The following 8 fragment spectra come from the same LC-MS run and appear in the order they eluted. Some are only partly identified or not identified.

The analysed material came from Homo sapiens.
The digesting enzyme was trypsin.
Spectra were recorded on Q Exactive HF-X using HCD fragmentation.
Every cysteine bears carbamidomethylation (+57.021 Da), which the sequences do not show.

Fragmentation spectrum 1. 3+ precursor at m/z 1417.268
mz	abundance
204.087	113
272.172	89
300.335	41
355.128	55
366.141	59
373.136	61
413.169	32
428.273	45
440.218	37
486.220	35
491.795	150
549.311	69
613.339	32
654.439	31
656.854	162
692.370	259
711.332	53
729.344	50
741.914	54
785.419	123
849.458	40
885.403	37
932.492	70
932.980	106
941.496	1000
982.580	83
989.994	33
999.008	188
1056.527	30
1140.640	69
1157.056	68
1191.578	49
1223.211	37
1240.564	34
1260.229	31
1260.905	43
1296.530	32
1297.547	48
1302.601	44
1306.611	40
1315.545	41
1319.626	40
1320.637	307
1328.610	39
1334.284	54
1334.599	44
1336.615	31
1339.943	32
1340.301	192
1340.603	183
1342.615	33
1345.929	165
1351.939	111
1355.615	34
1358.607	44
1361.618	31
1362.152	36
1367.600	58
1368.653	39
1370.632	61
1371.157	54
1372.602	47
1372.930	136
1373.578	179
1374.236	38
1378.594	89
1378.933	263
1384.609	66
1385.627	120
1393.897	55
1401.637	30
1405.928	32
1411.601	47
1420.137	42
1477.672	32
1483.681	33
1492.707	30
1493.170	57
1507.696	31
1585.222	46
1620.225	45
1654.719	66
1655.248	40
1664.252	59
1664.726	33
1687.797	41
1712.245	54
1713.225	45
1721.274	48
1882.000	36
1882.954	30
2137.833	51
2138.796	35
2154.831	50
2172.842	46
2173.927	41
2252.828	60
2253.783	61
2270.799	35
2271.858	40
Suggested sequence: EENIKDSS[Phospho]GQEDETQS[Phospho]SNDDPSQSVASQDAQEIIRPR, 55%; or EENIKDS[Phospho]SGQEDETQS[Phospho]SNDDPSQSVASQDAQEIIRPR, 30%; or EENIKDSS[Phospho]GQEDETQSS[Phospho]NDDPSQSVASQDAQEIIRPR, 5%
Peaks accounted for under the best match: y2 272.172 | y3 428.273 | y5 654.439 | y8 982.580 | y8 2+ 491.795 | y9 2+ 549.311 | y10 2+ 613.339 | y11 2+ 656.854 | y12 2+ 692.370 | y13 2+ 741.914 | y14 2+ 785.419 | y15 2+ 849.458 | y17 1882.000 | y17 2+ 941.496 | y18 2+ 999.008 | y19 2+ 1056.527 | y21 2+ 1157.056 | y22 2+ 1240.564 | b3 373.136 | b4 486.220 | b6 729.344 | b19 2253.783 | y17-H2O 2+ 932.492 | y17-NH3 2+ 932.980 | y18-H2O 2+ 989.994 | y22-H3PO4 2+ 1191.578 | y25-H3PO4 2+ 1370.632 | y27-H3PO4 2+ 1492.707 | y29-H3PO4 2+ 1585.222 | y31-H3PO4 2+ 1712.245 | b3-H2O 355.128 | b6-H2O 711.332 | b8-H3PO4 885.403 | b20-H3PO4 2270.799 | precursor-H3PO4 3+ 1384.609 | precursor-NH3 3+ 1411.601

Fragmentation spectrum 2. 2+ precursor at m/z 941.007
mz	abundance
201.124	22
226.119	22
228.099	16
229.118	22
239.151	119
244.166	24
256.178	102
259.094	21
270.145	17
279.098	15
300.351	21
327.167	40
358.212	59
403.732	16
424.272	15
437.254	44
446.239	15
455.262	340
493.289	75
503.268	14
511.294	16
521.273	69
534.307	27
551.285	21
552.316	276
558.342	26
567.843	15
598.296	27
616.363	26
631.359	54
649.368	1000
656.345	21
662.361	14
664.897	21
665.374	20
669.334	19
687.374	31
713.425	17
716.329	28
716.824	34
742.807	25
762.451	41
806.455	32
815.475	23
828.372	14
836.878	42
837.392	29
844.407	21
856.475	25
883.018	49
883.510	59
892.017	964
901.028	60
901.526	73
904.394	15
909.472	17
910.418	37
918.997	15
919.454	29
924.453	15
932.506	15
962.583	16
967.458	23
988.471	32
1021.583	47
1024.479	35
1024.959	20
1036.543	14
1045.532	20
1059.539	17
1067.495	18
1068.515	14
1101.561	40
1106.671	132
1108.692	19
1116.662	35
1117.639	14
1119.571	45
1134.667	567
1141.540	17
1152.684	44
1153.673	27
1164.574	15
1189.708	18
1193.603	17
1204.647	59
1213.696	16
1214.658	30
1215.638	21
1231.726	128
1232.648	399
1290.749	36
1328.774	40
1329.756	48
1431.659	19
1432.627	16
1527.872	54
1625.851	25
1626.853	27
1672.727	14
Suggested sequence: VRPAS[Phospho]TGGLSLLPPPPGGK, 95%
Peaks accounted for: y4 358.212 | y5 455.262 | y6 552.316 | y7 649.368 | y8 762.451 | y10 962.583 | y13 1189.708 | y14 1290.749 | y17 1625.851 | b2 256.178 | b4 424.272 | b9 919.454 | b11 1119.571 | b12 1232.648 | y17-H3PO4 1527.872 | b2-NH3 239.151 | b5-H3PO4 493.289 | b10-H2O 988.471 | b11-H3PO4 1021.583 | b11-H2O 1101.561 | b11-H3PO4 2+ 511.294 | b11-H2O 2+ 551.285 | b12-H3PO4 1134.667 | b12-H2O 1214.658 | b12-NH3 1215.638 | b12-H3PO4 2+ 567.843 | b13-H3PO4 1231.726 | b13-H3PO4 2+ 616.363 | b13-H2O 2+ 656.345 | b14-H3PO4 1328.774 | b14-H3PO4 2+ 664.897 | b15-H3PO4 2+ 713.425 | a12 1204.647 | precursor-H3PO4 2+ 892.017 | precursor-NH3 2+ 932.506 | internal LS 201.124 | internal PPPPGG 503.268 | y17 isotope 1626.853

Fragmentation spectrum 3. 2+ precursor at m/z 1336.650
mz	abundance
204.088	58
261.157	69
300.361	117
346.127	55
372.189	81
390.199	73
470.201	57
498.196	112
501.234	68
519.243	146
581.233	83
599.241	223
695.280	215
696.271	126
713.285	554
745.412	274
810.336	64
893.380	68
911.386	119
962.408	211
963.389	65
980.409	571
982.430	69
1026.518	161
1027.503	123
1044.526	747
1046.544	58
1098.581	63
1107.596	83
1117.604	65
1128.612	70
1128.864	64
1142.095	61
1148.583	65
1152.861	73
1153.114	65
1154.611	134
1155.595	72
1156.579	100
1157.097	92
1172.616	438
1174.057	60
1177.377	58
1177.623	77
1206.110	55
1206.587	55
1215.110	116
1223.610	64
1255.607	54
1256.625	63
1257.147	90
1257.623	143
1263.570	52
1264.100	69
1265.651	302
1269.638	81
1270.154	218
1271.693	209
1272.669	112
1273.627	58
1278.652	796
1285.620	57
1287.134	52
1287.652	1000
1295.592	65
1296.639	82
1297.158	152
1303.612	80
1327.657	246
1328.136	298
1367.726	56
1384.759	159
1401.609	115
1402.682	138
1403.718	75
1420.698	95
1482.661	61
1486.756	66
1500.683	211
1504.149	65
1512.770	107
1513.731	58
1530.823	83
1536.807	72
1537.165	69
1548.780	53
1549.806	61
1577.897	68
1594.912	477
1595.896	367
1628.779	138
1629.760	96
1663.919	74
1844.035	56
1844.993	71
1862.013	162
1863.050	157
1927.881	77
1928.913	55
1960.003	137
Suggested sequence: TGSDHTNPTS[Phospho]PLLVKPSDLLEENK, 99%
Peaks accounted for: y2 261.157 | y3 390.199 | y4 519.243 | y6 745.412 | y9 1044.526 | y10 1172.616 | y11 1271.693 | y12 1384.759 | y14 1594.912 | y17 1960.003 | y20 2+ 1156.579 | y22 2+ 1257.623 | b5 498.196 | b6 599.241 | b7 713.285 | b8 810.336 | b9 911.386 | b13 1401.609 | b14 1500.683 | b15 1628.779 | b18 1927.881 | b22 2+ 1206.587 | y3-H2O 372.189 | y4-H2O 501.234 | y9-H2O 1026.518 | y9-NH3 1027.503 | y10-H2O 1154.611 | y10-NH3 1155.595 | y12-NH3 1367.726 | y14-NH3 1577.897 | y15-H3PO4 1663.919 | y17-H3PO4 1862.013 | y20-H3PO4 2+ 1107.596 | b6-H2O 581.233 | b7-H2O 695.280 | b7-NH3 696.271 | b9-H2O 893.380 | b10-H3PO4 980.409 | b13-H3PO4 1303.612 | b14-H3PO4 1402.682 | b14-H2O 1482.661 | a5 470.201 | precursor-H3PO4 2+ 1287.652 | precursor-H2O 2+ 1327.657 | precursor-NH3 2+ 1328.136

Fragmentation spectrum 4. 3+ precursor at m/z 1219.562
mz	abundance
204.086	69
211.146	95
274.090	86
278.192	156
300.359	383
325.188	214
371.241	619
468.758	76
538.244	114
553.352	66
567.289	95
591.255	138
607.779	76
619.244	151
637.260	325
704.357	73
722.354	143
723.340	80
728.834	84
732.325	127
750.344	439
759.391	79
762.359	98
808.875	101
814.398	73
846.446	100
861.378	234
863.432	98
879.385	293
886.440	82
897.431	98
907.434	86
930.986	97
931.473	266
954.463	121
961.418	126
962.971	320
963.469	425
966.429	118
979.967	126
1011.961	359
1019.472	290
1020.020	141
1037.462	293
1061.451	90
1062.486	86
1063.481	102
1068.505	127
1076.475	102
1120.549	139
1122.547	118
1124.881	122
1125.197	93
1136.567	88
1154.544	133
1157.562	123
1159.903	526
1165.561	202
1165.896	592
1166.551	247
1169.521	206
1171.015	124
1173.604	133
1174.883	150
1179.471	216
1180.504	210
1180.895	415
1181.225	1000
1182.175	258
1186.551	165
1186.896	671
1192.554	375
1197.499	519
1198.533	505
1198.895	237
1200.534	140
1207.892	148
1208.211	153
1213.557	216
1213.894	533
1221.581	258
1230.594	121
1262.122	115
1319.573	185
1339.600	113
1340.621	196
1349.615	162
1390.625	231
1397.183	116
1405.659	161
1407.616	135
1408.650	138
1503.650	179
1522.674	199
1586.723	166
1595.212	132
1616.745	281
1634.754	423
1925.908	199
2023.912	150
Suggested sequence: EGPTDHLESACPLNLPLQNNHTAADM[Oxidation]YLS[Phospho]PVR, 99%
Peaks accounted for: y3 371.241 | y4 538.244 | y6 814.398 | y7 961.418 | y11 1319.573 | y17 2+ 1011.961 | y18 2+ 1068.505 | y21 2+ 1230.594 | b6 637.260 | b7 750.344 | b8 879.385 | b9 966.429 | b10 1037.462 | b11 1197.499 | b13 1407.616 | b15 1634.754 | y5-H3PO4 553.352 | y7-CH4SO 897.431 | y10-H3PO4 1120.549 | y17-H3PO4 2+ 962.971 | y17-CH4SO 2+ 979.967 | b6-H2O 619.244 | b7-H2O 732.325 | b8-H2O 861.378 | b11-H2O 1179.471 | b15-H2O 1616.745 | b15-H2O 2+ 808.875 | a7 722.354 | precursor-H3PO4 3+ 1186.896 | precursor-H2O 3+ 1213.557 | precursor-NH3 3+ 1213.894 | internal PL 211.146 | internal PLN 325.188 | internal PLQNN 567.289 | y17-H3PO4 2+ isotope 963.469

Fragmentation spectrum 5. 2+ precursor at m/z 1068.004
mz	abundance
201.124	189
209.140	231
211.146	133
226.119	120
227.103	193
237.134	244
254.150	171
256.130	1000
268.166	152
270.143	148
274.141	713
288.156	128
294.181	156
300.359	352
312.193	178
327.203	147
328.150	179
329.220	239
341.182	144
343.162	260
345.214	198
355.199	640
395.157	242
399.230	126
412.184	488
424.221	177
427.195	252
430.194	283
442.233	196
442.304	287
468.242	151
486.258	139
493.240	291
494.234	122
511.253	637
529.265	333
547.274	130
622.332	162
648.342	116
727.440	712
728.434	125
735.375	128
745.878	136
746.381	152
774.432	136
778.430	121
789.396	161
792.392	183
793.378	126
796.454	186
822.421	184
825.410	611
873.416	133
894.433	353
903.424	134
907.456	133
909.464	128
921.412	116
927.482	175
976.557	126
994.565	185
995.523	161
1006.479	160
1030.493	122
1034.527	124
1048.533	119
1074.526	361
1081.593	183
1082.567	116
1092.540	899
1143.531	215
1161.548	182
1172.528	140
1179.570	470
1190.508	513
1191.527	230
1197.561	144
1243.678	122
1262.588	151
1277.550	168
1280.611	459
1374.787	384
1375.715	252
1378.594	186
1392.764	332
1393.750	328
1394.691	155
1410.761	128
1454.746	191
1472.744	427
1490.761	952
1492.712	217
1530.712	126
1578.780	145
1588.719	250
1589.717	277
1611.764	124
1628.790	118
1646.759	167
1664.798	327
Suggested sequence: TATVSSPLTSPTS[Phospho]PSTLS[Phospho]LK, 98%
Peaks accounted for: y3 427.195 | y7 825.410 | y10 1190.508 | y11 1277.550 | y12 1378.594 | y14 1588.719 | b3 274.141 | b6 547.274 | y3-H3PO4 329.220 | y4-H3PO4 442.304 | y7-H3PO4 727.440 | y8-H3PO4 894.433 | y10-H3PO4 1092.540 | y11-H3PO4 1179.570 | y12-H3PO4 1280.611 | y14-H3PO4 1490.761 | y14-H3PO4 2+ 745.878 | y15-H3PO4 2+ 789.396 | y16-H3PO4 1664.798 | b3-H2O 256.130 | b4-H2O 355.199 | b5-H2O 442.233 | b6-H2O 529.265 | b10-H2O 927.482 | internal TV 201.124 | internal PL 211.146 | internal TVS-H2O 270.143 | internal TVS 288.156 | internal PLT-H2O 294.181 | internal PLT 312.193 | y14-H3PO4 2+ isotope 746.381 | y14 isotope 1589.717

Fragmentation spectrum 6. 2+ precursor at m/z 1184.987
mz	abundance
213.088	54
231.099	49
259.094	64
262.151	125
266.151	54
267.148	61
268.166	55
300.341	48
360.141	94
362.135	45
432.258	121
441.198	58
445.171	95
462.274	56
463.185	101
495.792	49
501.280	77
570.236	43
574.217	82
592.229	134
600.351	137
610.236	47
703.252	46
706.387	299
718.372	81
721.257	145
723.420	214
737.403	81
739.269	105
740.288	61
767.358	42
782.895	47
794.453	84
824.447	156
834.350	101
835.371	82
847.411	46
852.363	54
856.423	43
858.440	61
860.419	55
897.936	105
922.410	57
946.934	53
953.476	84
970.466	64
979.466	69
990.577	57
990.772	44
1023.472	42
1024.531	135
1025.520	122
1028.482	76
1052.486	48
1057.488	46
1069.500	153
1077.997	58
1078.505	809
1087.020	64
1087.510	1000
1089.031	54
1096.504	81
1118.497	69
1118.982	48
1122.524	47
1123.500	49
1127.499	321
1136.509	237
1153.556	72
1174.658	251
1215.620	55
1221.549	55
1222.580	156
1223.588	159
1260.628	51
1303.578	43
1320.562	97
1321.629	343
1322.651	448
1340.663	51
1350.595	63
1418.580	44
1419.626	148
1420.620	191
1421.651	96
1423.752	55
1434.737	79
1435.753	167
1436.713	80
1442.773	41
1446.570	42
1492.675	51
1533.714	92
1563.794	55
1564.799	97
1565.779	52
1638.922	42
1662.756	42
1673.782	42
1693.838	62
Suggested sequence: ESYTEEIVS[Phospho]EAESHVS[Phospho]GISR, 99%
Peaks accounted for: y2 262.151 | y4 432.258 | y7 835.371 | y8 922.410 | b5 610.236 | b6 739.269 | b7 852.363 | y5-H3PO4 501.280 | y6-H3PO4 600.351 | y7-H3PO4 737.403 | y8-H3PO4 824.447 | y9-H3PO4 953.476 | y10-H3PO4 1024.531 | y11-H3PO4 1153.556 | y12-H3PO4 1320.562 | y13-H3PO4 1419.626 | b3-H2O 362.135 | b4-H2O 463.185 | b5-H2O 592.229 | b6-H2O 721.257 | b7-H2O 834.350 | y13-H3PO4 isotope 1420.620

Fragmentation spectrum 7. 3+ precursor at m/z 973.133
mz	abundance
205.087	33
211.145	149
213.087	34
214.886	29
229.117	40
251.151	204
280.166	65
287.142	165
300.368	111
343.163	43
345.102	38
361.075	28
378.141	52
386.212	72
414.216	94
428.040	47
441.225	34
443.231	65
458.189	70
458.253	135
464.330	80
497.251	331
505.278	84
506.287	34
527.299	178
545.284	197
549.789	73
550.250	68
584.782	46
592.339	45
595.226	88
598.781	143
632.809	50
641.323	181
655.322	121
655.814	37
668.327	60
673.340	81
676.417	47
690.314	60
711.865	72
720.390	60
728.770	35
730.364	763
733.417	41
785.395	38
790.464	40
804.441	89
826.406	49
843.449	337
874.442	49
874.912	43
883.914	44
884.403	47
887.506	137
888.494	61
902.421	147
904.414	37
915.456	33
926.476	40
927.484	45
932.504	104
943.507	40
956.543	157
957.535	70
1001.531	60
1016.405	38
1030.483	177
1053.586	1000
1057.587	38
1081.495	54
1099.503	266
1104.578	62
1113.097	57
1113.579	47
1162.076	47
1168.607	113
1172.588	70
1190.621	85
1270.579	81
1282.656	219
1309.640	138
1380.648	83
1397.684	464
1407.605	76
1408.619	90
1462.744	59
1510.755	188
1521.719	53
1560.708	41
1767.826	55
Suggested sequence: LHYT[Phospho]PPLQS[Phospho]PIIDNDPLLGQSPWR, 99%
Peaks accounted for: y3 458.253 | y4 545.284 | y5 673.340 | y6 730.364 | y7 843.449 | y8 956.543 | y9 1053.586 | y9 2+ 527.299 | y10 1168.607 | y11 1282.656 | y12 1397.684 | y13 1510.755 | y20 2+ 1162.076 | b2 251.151 | b3 414.216 | b4 595.226 | b7 902.421 | b8 1030.483 | b11 1407.605 | y3-NH3 441.225 | y5-H2O 655.322 | y7-NH3 826.406 | y12-NH3 1380.648 | y20-H3PO4 2+ 1113.097 | b4-H3PO4 497.251 | b7-H3PO4 804.441 | b7-H2O 884.403 | b8-H3PO4 932.504 | b9-H3PO4 1099.503 | b9-H3PO4 2+ 550.250 | b10-H3PO4 2+ 598.781 | b11-H3PO4 1309.640 | b12-H3PO4 2+ 711.865 | b15-H3PO4 2+ 883.914 | b22-NH3 2+ 1270.579 | a3 386.212 | internal PL 211.145 | internal DP 213.087 | internal ID 229.117 | internal IDN 343.163 | internal DND 345.102 | internal S[Phospho]PI 378.141 | internal IDND 458.189 | internal PIIDND 668.327 | b11 isotope 1408.619

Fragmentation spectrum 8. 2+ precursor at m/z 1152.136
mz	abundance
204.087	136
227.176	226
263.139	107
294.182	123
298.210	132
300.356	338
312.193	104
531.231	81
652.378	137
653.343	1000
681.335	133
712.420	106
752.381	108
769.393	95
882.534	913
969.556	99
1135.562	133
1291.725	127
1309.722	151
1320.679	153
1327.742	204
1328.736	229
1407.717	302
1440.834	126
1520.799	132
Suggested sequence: LIASSPTLISGITS[Phospho]PPLLDSIK, 35%; or LIASSPTLISGIT[Phospho]SPPLLDSIK, 20%; or LIASS[Phospho]PTLISGITSPPLLDSIK, 20%; or LIASSPTLIS[Phospho]GITSPPLLDSIK, 5%; or something unlisted, 20%
Peaks accounted for under the best match: y8 882.534 | y12 1320.679 | y13 1407.717 | y14 1520.799 | b2 227.176 | b3 298.210 | y13-H3PO4 1309.722 | y14-NH3 2+ 752.381 | internal PTL-H2O 294.182 | internal PTL 312.193